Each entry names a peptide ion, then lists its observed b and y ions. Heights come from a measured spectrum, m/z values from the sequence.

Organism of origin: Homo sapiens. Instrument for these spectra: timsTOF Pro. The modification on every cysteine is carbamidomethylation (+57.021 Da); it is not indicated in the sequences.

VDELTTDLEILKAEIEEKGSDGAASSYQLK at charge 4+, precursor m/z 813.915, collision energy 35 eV
peak 260.197 41 (y2)
peak 344.145 63 (b3)
peak 457.229 71 (b4)
peak 551.319 43 (y4)
peak 721.393 58 (b13++)
peak 725.383 26 (y6)
peak 796.420 68 (y7)
peak 906.437 31 (y17++)
peak 924.479 100 (y9)
peak 941.955 6 (y18++)
peak 971.499 70 (b17++)
peak 1006.003 63 (y19++)
peak 1016.478 35 (b9)
peak 1039.505 29 (y10)
peak 1062.545 88 (y20++)
peak 1183.559 32 (y12)
peak 1183.608 60 (y22++)

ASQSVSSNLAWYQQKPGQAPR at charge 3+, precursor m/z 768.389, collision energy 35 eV
peak 343.209 24 (y3)
peak 473.235 87 (b5)
peak 505.281 69 (y9++)
peak 586.812 82 (y10++)
peak 625.342 35 (y6)
peak 679.852 89 (y11++)
peak 715.370 58 (y12++)
peak 753.437 40 (y7)
peak 771.912 76 (y13++)
peak 828.934 41 (y14++)
peak 872.450 63 (y15++)
peak 881.495 37 (y8)
peak 915.966 60 (y16++)
peak 916.950 19 (b17++)
peak 965.500 74 (y17++)
peak 1009.016 50 (y18++)
peak 1009.554 100 (y9)
peak 1065.024 67 (b20++)
peak 1073.045 53 (y19++)
peak 1172.617 44 (y10)

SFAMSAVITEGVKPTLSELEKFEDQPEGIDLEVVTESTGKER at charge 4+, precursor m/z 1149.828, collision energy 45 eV
peak 235.108 64 (b2)
peak 306.145 34 (b3)
peak 553.296 100 (y10++)
peak 590.326 73 (y5)
peak 595.254 49 (b6)
peak 617.817 83 (y11++)
peak 677.358 81 (y6)
peak 807.407 47 (b8)
peak 907.448 36 (y8)
peak 1051.516 80 (y19++)
peak 1105.585 51 (y10)
peak 1183.619 9 (b22++)
peak 1305.654 79 (b24++)

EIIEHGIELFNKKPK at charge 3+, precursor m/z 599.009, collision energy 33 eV
peak 614.398 85 (y5)
peak 655.883 72 (y11++)
peak 679.341 38 (b6)
peak 761.467 77 (y6)
peak 776.946 59 (y13++)
peak 792.425 100 (b7)
peak 1034.552 75 (b9)

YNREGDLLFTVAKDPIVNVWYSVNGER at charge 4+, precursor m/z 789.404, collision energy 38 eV
peak 424.698 33 (b7++)
peak 475.226 44 (y4)
peak 505.738 47 (y8++)
peak 555.272 51 (y9++)
peak 574.294 45 (y5)
peak 605.299 48 (b10++)
peak 654.833 53 (b11++)
peak 661.326 100 (y6)
peak 690.351 34 (b12++)
peak 735.306 25 (b6)
peak 811.912 25 (b14++)
peak 824.390 95 (y7)
peak 824.410 47 (y14++)
peak 848.390 46 (b7)
peak 860.439 53 (b15++)
peak 916.981 38 (b16++)
peak 961.474 22 (b8)
peak 966.515 34 (b17++)
peak 1010.469 60 (y8)
peak 1023.536 27 (b18++)
peak 1024.034 38 (y18++)
peak 1073.071 48 (b19++)
peak 1108.542 35 (b9)
peak 1109.537 18 (y9)
peak 1210.652 41 (y21++)
peak 1223.580 10 (y10)
peak 1308.658 30 (b11)
peak 1379.695 10 (b12)